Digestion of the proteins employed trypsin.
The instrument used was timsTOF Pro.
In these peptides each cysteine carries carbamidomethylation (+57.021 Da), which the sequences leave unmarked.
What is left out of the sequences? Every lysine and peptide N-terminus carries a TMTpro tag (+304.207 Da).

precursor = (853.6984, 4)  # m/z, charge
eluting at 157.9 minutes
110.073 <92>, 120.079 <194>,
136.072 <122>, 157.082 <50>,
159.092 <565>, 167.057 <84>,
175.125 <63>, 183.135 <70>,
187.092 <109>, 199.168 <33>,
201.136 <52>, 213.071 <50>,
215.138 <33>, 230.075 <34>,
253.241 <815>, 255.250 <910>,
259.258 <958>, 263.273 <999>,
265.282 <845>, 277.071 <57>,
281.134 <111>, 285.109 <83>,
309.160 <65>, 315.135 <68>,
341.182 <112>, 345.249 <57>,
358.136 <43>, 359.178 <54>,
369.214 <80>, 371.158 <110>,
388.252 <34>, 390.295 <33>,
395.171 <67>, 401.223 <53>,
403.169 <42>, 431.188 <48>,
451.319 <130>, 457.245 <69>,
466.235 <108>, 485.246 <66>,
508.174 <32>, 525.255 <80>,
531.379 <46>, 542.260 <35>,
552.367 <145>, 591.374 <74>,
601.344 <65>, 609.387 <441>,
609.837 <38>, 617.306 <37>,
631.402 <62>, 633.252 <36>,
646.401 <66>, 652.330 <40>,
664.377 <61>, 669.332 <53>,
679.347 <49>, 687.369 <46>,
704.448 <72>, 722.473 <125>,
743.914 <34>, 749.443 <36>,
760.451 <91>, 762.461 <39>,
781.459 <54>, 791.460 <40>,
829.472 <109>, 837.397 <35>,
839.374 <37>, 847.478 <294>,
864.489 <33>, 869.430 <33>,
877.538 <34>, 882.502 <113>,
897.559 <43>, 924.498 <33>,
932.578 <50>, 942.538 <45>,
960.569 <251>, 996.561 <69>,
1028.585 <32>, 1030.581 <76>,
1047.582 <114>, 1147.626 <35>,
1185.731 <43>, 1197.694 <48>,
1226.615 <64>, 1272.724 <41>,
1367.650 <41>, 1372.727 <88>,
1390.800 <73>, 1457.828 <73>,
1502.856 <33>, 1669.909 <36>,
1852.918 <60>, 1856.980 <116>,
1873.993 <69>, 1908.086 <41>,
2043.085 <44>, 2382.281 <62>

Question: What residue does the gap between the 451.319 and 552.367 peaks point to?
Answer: The spacing comes out at 101.048. That corresponds to threonine (T), residue mass 101.048.

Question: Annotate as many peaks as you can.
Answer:
m/z 159.092: imm(W)
m/z 358.136: int(DNQ)
m/z 431.188: int(SQNT)
m/z 451.319: y1
m/z 485.246: int(LGQW)
m/z 531.379: b2
m/z 552.367: y2
m/z 591.374: y3-H2O
m/z 609.387: y3
m/z 646.401: b3
m/z 722.473: y4
m/z 760.451: b4
m/z 829.472: b5-H2O
m/z 847.478: b5
m/z 864.489: y5-H2O
m/z 882.502: y5
m/z 932.578: a6
m/z 960.569: b6
m/z 996.561: y6
m/z 1030.581: b7-NH3
m/z 1047.582: b7
m/z 1226.615: y19++
m/z 1372.727: b10-H2O
m/z 1856.980: b14-H2O

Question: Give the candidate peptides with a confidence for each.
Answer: IIDNSISQNTLGQWIADNQNCLGTK [99%]

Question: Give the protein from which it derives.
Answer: Mannose-6-phosphate isomerase (Mpi, G3I837), residues 61 to 85.

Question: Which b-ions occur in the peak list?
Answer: b2, b3, b4, b5, b6 and b7.

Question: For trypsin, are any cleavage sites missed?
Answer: No, none.